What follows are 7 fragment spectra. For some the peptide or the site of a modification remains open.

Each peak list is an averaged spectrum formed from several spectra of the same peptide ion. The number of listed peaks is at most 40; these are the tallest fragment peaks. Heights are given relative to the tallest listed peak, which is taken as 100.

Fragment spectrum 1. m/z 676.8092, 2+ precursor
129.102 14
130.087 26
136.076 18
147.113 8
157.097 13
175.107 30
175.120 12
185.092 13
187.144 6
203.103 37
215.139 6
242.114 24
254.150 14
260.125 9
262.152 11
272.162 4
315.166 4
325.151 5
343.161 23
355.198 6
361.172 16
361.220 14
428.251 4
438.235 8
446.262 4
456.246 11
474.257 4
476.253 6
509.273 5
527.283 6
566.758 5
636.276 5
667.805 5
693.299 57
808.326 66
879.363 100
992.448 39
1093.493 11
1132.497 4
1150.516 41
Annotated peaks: 175.120 -> y1 +R; 262.152 -> y2 +S; 361.220 -> y3 +V; 636.276 -> y5 +C[Carbamidomethyl]D; 693.299 -> y6 +G; 808.326 -> y7 +D; 879.363 -> y8 +A; 992.448 -> y9 +L; 1093.493 -> y10 +T; 1150.516 -> y11 +G; 203.103 -> b2 +TT; 260.125 -> b3 +G; 361.172 -> b4 +T; 474.257 -> b5 +L; 1132.497 -> y11-H2O; 566.758 -> y11-H2O++; 185.092 -> b2-H2O; 242.114 -> b3-H2O; 343.161 -> b4-H2O; 456.246 -> b5-H2O; 527.283 -> b6-H2O; 175.107 -> a2; 446.262 -> a5; 667.805 -> p-H2O++; 187.144 -> int. TL-CO; 215.139 -> int. TL; 254.150 -> int. GTL-H2O; 272.162 -> int. GTL
Top candidate: TTGTLADGC[Carbamidomethyl]DVSR
Posterior probability: 99%

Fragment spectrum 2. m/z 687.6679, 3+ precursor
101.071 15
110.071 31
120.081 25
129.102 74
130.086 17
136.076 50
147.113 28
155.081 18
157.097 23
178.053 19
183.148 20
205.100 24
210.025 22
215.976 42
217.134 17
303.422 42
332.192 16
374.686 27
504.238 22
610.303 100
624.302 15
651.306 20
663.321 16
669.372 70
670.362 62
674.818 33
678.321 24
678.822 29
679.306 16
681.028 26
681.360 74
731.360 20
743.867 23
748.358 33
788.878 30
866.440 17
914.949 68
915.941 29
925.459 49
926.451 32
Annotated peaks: 624.302 -> y12++; 674.818 -> y13++ +T; 731.360 -> y14++ +L; 866.440 -> y17++ +GVN; 914.949 -> y18++ +P; 610.303 -> y18+++; 205.100 -> a2; 101.071 -> imm Q
Top candidate: TMPGVNLTGNSTSGQRGNNR
Posterior probability: 90%

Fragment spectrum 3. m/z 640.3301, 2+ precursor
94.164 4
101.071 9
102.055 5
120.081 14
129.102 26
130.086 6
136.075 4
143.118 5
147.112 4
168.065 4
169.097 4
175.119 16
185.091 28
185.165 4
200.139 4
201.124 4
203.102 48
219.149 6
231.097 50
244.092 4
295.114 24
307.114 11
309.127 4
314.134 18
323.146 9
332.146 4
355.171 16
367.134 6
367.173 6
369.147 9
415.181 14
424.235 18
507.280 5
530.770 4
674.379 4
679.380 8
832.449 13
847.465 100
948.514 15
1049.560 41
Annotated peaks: 175.119 -> y1 +R; 679.380 -> y5; 847.465 -> y7 +PA; 424.235 -> y7++; 948.514 -> y8 +T; 1049.560 -> y9 +T; 231.097 -> b2 +TE; 332.146 -> b3 +T; 314.134 -> b3-H2O; 415.181 -> b4-H2O; 203.102 -> a2; 169.097 -> int. PA; 102.055 -> imm E; 136.075 -> imm Y
Top candidate: TETTPALEVYR
Posterior probability: 99%

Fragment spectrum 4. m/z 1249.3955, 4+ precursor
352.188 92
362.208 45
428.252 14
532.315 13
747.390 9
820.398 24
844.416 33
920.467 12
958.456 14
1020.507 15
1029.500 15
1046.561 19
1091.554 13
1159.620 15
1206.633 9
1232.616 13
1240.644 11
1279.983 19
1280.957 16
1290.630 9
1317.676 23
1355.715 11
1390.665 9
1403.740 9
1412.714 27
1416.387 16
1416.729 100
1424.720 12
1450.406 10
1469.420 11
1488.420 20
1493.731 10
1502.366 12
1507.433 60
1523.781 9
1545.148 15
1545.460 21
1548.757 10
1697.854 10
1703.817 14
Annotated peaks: 844.416 -> y8; 1412.714 -> y27++; 1697.854 -> y32++; 1279.983 -> y37+++; 1317.676 -> y38+++ +L; 1450.406 -> y42+++; 1488.420 -> y44+++ +GG; 1507.433 -> y45+++ +G; 1545.148 -> y46+++ +I; 362.208 -> b3 +TIF; 532.315 -> b5 +IG; 747.390 -> b8 +GGT; 1355.715 -> b27++; 1416.729 -> b42+++; 1469.420 -> b44+++ +GT; 1545.460 -> b46+++ +VE; 1403.740 -> b28-NH3++
Top candidate: TIFIGGGTPSLLSGPAMQTLLN[Deamidated]GVRARLPLAADAEITMEAN[Deamidated]PGTVEADR
Posterior probability: 35%
Not ruled out: TIFIGGGTPSLLSGPAMQTLLN[Deamidated]GVR[Deamidated]ARLPLAADAEITMEANPGTVEADR (confidence 20%); TIFIGGGTPSLLSGPAMQTLLN[Deamidated]GVRAR[Deamidated]LPLAADAEITMEANPGTVEADR (confidence 15%); TIFIGGGTPSLLSGPAMQ[Deamidated]TLLN[Deamidated]GVRARLPLAADAEITMEANPGTVEADR (confidence 10%)
The doubt is over which residue is modified.

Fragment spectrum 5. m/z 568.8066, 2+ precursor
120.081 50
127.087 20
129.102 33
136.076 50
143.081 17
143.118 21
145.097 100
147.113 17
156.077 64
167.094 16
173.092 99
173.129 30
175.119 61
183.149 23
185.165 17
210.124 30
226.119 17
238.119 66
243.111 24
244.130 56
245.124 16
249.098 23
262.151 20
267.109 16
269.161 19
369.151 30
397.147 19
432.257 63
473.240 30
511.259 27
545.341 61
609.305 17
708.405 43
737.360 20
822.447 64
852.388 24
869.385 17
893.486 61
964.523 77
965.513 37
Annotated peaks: 175.119 -> y1 +R; 262.151 -> y2 +S; 432.257 -> y4 +GI; 545.341 -> y5 +L; 708.405 -> y6 +Y; 822.447 -> y7 +N; 893.486 -> y8 +A; 964.523 -> y9 +A; 173.092 -> b2 +TA; 244.130 -> b3 +A; 245.124 -> y2-NH3; 226.119 -> b3-H2O; 145.097 -> a2; 143.081 -> int. AA; 136.076 -> imm Y; 965.513 -> y9 M+1
Top candidate: TAAANYLGISR
Posterior probability: 99%

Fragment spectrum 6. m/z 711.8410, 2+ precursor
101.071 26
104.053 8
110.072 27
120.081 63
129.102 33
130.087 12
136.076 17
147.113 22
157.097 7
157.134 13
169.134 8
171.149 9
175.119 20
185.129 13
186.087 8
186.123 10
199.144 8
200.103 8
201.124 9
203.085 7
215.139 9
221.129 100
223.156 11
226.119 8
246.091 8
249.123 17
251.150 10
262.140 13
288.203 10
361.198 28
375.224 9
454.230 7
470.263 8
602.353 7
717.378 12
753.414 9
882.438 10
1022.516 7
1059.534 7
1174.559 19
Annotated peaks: 147.113 -> y1 +K; 262.140 -> y2 +D; 375.224 -> y3 +L; 602.353 -> y5 +NL; 717.378 -> y6 +D; 1059.534 -> y9 +DNL; 1174.559 -> y10 +D; 249.123 -> b2 +TF; 129.102 -> y1-H2O; 130.087 -> y1-NH3; 221.129 -> a2; 120.081 -> imm F
Top candidate: TFDDNLDNLLDK
Posterior probability: 99%

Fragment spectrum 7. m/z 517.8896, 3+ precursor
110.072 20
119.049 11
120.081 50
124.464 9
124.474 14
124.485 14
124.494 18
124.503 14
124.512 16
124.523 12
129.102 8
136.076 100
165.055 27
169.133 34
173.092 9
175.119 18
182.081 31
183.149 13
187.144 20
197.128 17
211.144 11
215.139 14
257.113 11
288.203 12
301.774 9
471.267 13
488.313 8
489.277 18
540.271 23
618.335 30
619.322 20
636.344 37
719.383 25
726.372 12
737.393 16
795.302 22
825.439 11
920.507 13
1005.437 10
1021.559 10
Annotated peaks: 182.081 -> y1 +Y; 795.302 -> b7; 1005.437 -> b9 +PL; 110.072 -> imm H; 136.076 -> imm Y
Top candidate: TGHHC[Carbamidomethyl]AMPLMAYY
Posterior probability: 90%

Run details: Taxonomy: Escherichia coli. MS/MS fragmentation: HCD.